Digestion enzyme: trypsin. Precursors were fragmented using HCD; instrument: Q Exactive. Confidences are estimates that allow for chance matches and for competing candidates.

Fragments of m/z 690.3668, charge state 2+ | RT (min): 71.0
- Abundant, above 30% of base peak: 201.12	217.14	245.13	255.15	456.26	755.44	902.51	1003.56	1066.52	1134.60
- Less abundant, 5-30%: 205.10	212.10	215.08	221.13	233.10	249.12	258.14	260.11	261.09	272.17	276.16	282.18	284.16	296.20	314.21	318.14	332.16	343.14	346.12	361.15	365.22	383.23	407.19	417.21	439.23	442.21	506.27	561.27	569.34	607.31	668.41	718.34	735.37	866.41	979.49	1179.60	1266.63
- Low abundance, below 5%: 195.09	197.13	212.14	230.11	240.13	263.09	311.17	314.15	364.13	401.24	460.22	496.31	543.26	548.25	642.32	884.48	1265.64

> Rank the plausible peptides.
TVLSLMQTVMEK (prob. 99%)

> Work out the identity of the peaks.
- 201.12: b2
- 258.14: y2-H2O
- 276.16: y2
- 296.20: b3-H2O
- 314.15: int SLM-H2O
- 314.21: b3
- 332.16: int SLM
- 343.14: int MQT-H2O
- 361.15: int MQT
- 383.23: b4-H2O
- 401.24: b4
- 407.19: y3
- 460.22: int SLMQ
- 496.31: b5-H2O
- 506.27: y4
- 607.31: y5
- 718.34: y6-NH3
- 735.37: y6
- 866.41: y7
- 979.49: y8
- 1066.52: y9
- 1179.60: y10
Looks chimeric with: IMMTFSVIPSPR, charge 2, m/z 689.87; its peaks: b2 245.13, y2 272.17, y4 456.26, y5 569.34, y6 668.41, y7 755.44, y8 902.51, y9 1003.56, y10 1134.60, y11 1265.64